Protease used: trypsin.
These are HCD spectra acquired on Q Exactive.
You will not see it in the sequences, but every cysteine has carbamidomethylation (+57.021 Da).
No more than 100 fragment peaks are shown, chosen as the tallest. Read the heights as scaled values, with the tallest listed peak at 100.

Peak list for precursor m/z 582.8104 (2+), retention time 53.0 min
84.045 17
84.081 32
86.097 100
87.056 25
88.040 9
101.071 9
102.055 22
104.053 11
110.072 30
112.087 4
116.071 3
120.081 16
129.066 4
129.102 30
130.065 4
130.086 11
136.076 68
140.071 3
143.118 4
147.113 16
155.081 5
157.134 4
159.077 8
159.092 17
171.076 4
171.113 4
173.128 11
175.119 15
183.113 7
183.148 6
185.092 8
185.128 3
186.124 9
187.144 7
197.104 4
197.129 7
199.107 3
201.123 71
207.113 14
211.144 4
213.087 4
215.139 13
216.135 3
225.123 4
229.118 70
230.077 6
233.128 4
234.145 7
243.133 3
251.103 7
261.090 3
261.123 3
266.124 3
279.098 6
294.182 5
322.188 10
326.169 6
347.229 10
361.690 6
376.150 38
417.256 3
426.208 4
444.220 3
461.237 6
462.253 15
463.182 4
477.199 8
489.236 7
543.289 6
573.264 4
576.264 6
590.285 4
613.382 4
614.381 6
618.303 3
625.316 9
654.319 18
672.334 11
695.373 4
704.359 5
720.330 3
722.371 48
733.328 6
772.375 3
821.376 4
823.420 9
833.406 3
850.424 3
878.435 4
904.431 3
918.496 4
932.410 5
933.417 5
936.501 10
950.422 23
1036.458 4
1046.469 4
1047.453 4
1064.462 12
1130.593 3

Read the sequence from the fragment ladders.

The uncharged mass of the precursor at m/z 582.8104 (2+) is 1163.606 Da.

Series: y; read from: C-terminus; start: water plus a proton (19.018):
y1 147.113: +128.095 = K
y2 234.145: +87.032 = S
y3 347.229: +113.084 = L/I
y4 462.253: +115.024 = D
y5 625.316: +163.063 = Y
y6 722.371: +97.055 = P
y7 823.420: +101.049 = T
y8 936.501: +113.081 = L/I
End of the y ladder to MH+: 228.11 = perhaps D + L/I, or E + V, or M + P (order unknown)

So far the sequence reads [gap 228.11]LTPYDLSK, with masses in place of the unread parts. Leu and Ile weigh the same, so both are written L.

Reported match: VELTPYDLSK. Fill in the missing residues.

The gap of 228.11 is VE, calculated 228.111.
The whole peptide comes to 1163.607 Da, against 1163.606 measured.

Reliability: 99%
Annotation:
147.113 y1
234.145 y2
347.229 y3
462.253 y4
625.316 y5
722.371 y6
361.690 y6^2+
823.420 y7
936.501 y8
229.118 b2
129.102 y1-H2O
130.086 y1-NH3
216.135 y2-H2O
704.359 y6-H2O
918.496 y8-H2O
201.123 a2
171.113 internal TP-CO
187.144 internal LT-CO
197.129 internal LT-H2O
199.107 internal TP
215.139 internal LT
225.123 internal EL-H2O
233.128 internal PY-CO
243.133 internal EL
251.103 internal YD-CO
261.123 internal PY
279.098 internal YD
376.150 internal PYD
477.199 internal TPYD
489.236 internal PYDL
576.264 internal PYDLS
84.045 imm. E-H2O
84.081 imm. K-NH3
86.097 imm. L/I
88.040 imm. D
102.055 imm. E
136.076 imm. Y